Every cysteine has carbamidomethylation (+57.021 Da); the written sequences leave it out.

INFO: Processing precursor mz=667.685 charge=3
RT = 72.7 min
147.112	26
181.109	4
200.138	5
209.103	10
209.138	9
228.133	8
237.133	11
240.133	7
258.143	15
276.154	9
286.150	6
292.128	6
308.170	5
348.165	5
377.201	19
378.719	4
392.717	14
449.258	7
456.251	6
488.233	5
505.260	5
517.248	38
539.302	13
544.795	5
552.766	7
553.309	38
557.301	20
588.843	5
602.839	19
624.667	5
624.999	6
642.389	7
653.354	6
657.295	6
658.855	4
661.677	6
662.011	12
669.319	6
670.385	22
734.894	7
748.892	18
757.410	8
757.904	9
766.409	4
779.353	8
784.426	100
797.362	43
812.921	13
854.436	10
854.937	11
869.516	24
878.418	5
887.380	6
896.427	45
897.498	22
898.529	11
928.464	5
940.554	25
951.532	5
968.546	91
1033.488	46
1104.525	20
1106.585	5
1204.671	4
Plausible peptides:
1) ERGITINIAHVEYQTEK (confidence 99%)
PTMs: none; Molecular formula: C87H141N25O29; Monoisotopic mass: 2000.0327 Da; Share of listed intensity explained: 84%; Bond coverage: 14 of 16; Precursor neutral mass: 2000.033 Da; Residues the ladder does not order: G3-I4, E12-Y13
Fragment ions: 147.112 = y1+ | 181.109 = int AH-CO | 200.138 = int IN-CO | 209.103 = int AH | 209.138 = int HV-CO | 228.133 = int IN | 237.133 = int HV | 258.143 = y2-H2O+ | 276.154 = y2+ | 286.150 = b2+ | 292.128 = int YQ | 308.170 = int AHV | 377.201 = y3+ | 392.717 = b7++ | 449.258 = b8++ | 456.251 = b4+ | 488.233 = y4-NH3+ | 505.260 = y4+ | 517.248 = y8++ | 544.795 = b10-NH3++ | 552.766 = y9++ | 553.309 = b10++ | 557.301 = b5+ | 602.839 = b11++ | 624.667 = y16+++ | 624.999 = y16+++ isotope | 642.389 = a6+ | 653.354 = b6-NH3+ | 661.677 = p-H2O+++ | 662.011 = p-NH3+++ | 670.385 = b6+ | 748.892 = b13++ | 766.409 = b7-H2O+ | 779.353 = y6-H2O+ | 784.426 = b7+ | 797.362 = y6+ | 812.921 = b14++ | 854.436 = b15-H2O++ | 854.937 = b15-NH3++ | 878.418 = y7-H2O+ | 896.427 = y7+ | 940.554 = a9+ | 968.546 = b9+ | 1033.488 = y8+ | 1104.525 = y9+ | 1204.671 = b11+

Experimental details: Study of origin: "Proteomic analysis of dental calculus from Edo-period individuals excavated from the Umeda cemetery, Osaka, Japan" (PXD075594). Sample details: organism: Homo sapiens; material: dental calculus (archaeological). Proteolysis: trypsin. The measurements used Q Exactive Plus as the mass spectrometer and HCD for fragmentation.